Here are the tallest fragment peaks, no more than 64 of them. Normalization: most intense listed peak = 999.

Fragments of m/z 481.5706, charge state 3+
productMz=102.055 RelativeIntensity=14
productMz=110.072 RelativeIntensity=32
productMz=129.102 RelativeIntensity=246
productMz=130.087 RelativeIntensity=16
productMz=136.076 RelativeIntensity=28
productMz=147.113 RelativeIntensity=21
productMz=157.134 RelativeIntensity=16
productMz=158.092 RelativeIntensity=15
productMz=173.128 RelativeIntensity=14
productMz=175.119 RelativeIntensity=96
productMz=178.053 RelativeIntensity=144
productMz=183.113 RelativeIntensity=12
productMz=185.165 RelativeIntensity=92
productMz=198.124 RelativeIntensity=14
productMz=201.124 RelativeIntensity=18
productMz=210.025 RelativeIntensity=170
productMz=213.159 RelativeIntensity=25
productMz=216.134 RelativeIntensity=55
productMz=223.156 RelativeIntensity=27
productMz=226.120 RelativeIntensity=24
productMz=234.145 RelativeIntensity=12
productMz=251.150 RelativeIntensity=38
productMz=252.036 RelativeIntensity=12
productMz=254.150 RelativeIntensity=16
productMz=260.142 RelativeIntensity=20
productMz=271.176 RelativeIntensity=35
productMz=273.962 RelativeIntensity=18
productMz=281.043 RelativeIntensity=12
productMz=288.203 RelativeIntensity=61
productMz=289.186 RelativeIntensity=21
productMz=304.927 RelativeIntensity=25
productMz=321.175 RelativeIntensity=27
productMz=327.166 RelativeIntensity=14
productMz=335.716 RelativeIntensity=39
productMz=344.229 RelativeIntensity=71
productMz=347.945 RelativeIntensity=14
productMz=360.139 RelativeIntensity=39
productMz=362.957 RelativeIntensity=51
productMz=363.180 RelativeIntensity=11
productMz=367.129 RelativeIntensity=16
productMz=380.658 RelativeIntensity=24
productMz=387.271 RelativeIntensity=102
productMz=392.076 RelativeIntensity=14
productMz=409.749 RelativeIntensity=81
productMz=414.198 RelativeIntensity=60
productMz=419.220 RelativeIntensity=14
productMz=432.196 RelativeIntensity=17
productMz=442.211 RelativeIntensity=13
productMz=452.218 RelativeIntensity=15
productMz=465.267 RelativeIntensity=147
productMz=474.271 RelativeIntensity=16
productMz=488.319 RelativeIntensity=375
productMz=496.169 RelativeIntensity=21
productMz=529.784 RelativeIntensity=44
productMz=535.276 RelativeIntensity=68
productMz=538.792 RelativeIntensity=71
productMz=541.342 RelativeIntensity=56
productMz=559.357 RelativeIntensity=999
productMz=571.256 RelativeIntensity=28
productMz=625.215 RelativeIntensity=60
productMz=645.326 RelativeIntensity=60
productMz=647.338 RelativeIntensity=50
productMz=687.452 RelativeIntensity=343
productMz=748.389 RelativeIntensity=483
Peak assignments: 559.357 (y5), 488.319 (y4), 687.452 (y6), 465.267 (y8-H2O²⁺), 387.271 (y3), 175.119 (y1), 185.165 (int. VI-CO), 409.749 (y7²⁺), 344.229 (y6²⁺), 538.792 (y9²⁺), 288.203 (y2), 625.215 (b5), 541.342 (y5-H2O), 216.134 (b2), 529.784 (y9-H2O²⁺), 335.716 (y6-NH3²⁺), 271.176 (y2-NH3), 213.159 (int. VI), 496.169 (b4), 260.142 (int. MK), 201.124 (int. TV), 474.271 (y8²⁺), 367.129 (b3), 158.092 (y1-NH3), 102.055 (imm(E)), 198.124 (b2-H2O), 173.128 (int. TV-CO), 281.043 (int. C[Trioxidation]E), 183.113 (int. TV-H2O)
Proposed peptides:
1. SKC[Trioxidation]EEMKATVIR: fairly high, 90%
Modifications: trioxidation on C3; Monoisotopic mass: 1441.6905 Da; Error: -0.4 ppm; Share of listed intensity explained: 61%; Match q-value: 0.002; Order not shown by the fragments: S1-K2

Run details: In terms of species, the sample is from Chlamydomonas reinhardtii. Lipid droplets were isolated from nitrogen-starved Chlamydomonas reinhardtii wild type and two abhd1 insertional knockout mutants. Label-free proteomics compares the LD protein composition between the mutants and wild type, with three replicates each. Recorded for this sample: material: isolated lipid droplets; treatment: nitrogen starvation; genotype: abhd1-1 knockout. The peptides come from proteins digested with trypsin. Instrument = Q Exactive HF.